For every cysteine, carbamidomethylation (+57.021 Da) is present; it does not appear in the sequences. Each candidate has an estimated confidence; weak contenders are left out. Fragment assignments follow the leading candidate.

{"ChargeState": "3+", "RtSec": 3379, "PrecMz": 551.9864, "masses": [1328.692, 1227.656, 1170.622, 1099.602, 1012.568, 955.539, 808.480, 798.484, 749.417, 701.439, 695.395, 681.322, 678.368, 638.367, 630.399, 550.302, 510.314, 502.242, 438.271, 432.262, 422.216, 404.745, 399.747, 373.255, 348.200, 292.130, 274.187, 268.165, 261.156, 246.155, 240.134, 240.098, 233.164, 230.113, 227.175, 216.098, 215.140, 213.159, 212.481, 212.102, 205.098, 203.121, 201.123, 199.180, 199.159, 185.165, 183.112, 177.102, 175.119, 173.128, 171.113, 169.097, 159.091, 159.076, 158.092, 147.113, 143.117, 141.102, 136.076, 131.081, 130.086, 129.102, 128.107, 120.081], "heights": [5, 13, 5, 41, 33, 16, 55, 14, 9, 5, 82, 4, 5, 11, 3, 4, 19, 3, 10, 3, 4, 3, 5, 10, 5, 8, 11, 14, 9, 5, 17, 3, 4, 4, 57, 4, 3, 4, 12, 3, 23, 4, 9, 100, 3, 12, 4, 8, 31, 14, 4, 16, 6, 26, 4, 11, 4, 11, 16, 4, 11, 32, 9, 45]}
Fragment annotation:
ion	m/z
y1 +R	175.119
y2 +V	274.187
y3 +V	373.255
y4 +H	510.314
y5 +Q	638.367
y6 +G	695.395
y6^2	348.200
y7 +I	808.480
y7^2	404.745
y8 +F	955.539
y9 +G	1012.568
y10 +S	1099.602
y10^2	550.302
y11 +A	1170.622
y12 +G	1227.656
y13 +T	1328.692
b2 +IL	227.175
y1-NH3	158.092
y6-NH3	678.368
a2	199.180
internal TG-CO	131.081
internal IG-CO	143.117
internal TG	159.076
internal IG	171.113
internal VT-CO	173.128
internal GF-CO	177.102
internal VT-H2O	183.112
internal LV-CO	185.165
internal VT	201.123
internal GF	205.098
internal TGA-H2O	212.102
internal LV	213.159
internal GAS	216.098
internal TGA	230.113
internal SGF	292.130
internal GQHV	422.216
imm. F	120.081
Best candidate: ILVTGASGFIGQHVVR
Confidence in the match: 99%
Lower-ranked matches: none close
Mods: none
Monoisotopic mass: 1652.9362 Da
Error: +0.7 ppm
Backbone bonds with an ion: 14 of 15
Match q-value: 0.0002

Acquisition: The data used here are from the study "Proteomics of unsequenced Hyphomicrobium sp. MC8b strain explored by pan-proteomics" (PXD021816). Organism(s): Hyphomicrobium sp. MC8b. Conditions of this sample: strain: MC8b; material: cells; medium: mineral minimal medium; time: exponential phase; genome: PRJEB40967. Enzymatic digestion was performed using trypsin. Run on Q Exactive HF.